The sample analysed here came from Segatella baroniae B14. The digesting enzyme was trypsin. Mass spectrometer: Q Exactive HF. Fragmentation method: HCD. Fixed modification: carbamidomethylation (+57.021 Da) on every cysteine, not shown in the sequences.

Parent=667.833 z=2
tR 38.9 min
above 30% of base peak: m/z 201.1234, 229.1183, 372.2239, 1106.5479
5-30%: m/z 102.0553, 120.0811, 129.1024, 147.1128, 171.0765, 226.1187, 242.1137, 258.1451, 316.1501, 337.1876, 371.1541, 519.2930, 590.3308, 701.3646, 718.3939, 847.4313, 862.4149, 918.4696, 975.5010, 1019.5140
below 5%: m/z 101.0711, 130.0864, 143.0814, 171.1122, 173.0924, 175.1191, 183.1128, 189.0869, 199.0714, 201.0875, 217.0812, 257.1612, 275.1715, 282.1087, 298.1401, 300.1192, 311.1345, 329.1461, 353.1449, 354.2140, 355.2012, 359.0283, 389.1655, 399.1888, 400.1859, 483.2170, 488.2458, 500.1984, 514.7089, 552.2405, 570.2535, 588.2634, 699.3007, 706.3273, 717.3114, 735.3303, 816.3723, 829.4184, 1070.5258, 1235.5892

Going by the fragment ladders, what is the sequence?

The precursor appears at m/z 667.833 with charge 2+; its neutral mass is 1333.651 Da.

y series, read from the C-terminus, starting from water plus a proton (19.018):
y1 147.1128: +128.0950 = K
y2 275.1715: +128.0587 = Q
y3 372.2239: +97.0524 = P
y4 519.2930: +147.0691 = F
y5 590.3308: +71.0378 = A
y6 718.3939: +128.0631 = Q
y7 847.4313: +129.0374 = E
y8 918.4696: +71.0383 = A
y9 1019.5140: +101.0444 = T
y10 1106.5479: +87.0339 = S
y11 1235.5892: +129.0413 = E
Final y -> MH+: 99.07 = V

b series from the N-terminal end, starting value H+ (1.007):
b2 229.1183: +228.1110 = a gap (could be D + L/I, or E + V, or M + P, in either order)
b3 316.1501: +87.0318 = S
b 816.3723: +500.2222 = a gap (residues unknown)

The peptide matched here is VESTAEQAFPQK; its mass is calculated as 1333.651 Da.

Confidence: 99%
Peak assignments: imm(Q) = 101.0711, imm(E) = 102.0553, imm(F) = 120.0811, y1-H2O = 129.1024, y1-NH3 = 130.0864, y1 = 147.1128, internal ST-H2O = 171.0765, internal TA = 173.0924, internal ST = 189.0869, internal ES-H2O = 199.0714, internal AE = 201.0875, a2 = 201.1234, internal ES = 217.0812, internal PQ = 226.1187, b2 = 229.1183, y2-H2O = 257.1612, y2-NH3 = 258.1451, y2 = 275.1715, b3-H2O = 298.1401, internal AEQ-H2O = 311.1345, b3 = 316.1501, internal AEQ = 329.1461, y3-H2O = 354.2140, y3-NH3 = 355.2012, y3 = 372.2239, internal ESTA = 389.1655, b4-H2O = 399.1888, internal AEQA = 400.1859, y4 = 519.2930, y5 = 590.3308, y6-NH3 = 701.3646, y6 = 718.3939, b8 = 816.3723, y7-H2O = 829.4184, y7 = 847.4313, y8 = 918.4696, y9 = 1019.5140, y10 = 1106.5479, y11 = 1235.5892